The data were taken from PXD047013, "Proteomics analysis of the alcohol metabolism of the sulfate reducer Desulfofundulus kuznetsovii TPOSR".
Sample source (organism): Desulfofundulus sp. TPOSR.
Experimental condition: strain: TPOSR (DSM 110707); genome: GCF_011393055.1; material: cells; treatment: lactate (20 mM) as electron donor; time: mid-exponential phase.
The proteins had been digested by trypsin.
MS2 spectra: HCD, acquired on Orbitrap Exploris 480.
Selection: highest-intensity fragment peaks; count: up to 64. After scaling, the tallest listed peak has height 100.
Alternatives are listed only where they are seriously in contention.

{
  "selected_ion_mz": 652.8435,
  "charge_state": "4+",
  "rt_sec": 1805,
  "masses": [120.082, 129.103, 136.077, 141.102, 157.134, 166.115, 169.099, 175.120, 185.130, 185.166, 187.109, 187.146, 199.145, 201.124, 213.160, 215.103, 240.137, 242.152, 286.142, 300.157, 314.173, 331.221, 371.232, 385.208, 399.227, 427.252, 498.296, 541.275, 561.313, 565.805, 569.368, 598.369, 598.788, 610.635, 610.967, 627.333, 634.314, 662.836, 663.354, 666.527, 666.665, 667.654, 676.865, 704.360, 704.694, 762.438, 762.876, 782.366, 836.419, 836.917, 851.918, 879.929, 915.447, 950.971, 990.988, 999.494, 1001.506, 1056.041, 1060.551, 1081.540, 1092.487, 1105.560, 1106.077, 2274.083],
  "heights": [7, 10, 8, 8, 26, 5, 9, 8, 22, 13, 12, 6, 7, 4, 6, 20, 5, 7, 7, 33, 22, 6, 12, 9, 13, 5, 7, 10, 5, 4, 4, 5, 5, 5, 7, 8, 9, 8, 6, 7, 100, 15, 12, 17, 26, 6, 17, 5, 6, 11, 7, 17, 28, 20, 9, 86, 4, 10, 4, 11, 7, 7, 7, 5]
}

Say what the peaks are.
* 666.665 = y_18+++
* 999.494 = y_18++
* 300.157 = b_3
* 915.447 = y_16++
* 157.134 = a_2
* 704.694 = y_19+++ 13C
* 314.173 = DVV internal
* 185.130 = b_2
* 950.971 = y_17++
* 215.103 = DV internal
* 879.929 = y_15++
* 704.360 = y_19+++
* 762.876 = y_13++
* 399.227 = b_4
* 185.166 = VL-CO internal
* 187.109 = DV-CO internal
* 371.232 = a_4
* 836.917 = y_14++ 13C
* 1081.540 = y_9
* 541.275 = y_9++
* 1056.041 = y_19++
* 169.099 = PA internal
* 634.314 = y_17+++
* 990.988 = y_18-NH3++
* 385.208 = ADVV internal
* 662.836 = y_11++
* 141.102 = PA-CO internal
* 175.120 = y_1
* 120.082 = immonium F
* 610.967 = y_16+++ 13C
* 498.296 = b_5
* 199.145 = VV internal
* 286.142 = ADV internal
* 1105.560 = y_20++
* 213.160 = VL internal
* 836.419 = y_14++
* 331.221 = y_2
* 610.635 = y_16+++
* 240.137 = PAA internal
* 166.115 = y_2++
* 598.788 = y_10++
* 561.313 = y_4

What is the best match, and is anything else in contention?
1. LADVVLPAASFAEKDGTFTNTERR: 0.99

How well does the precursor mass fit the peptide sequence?
Against the calculated m/z of 652.8396, the error is +6.0 ppm.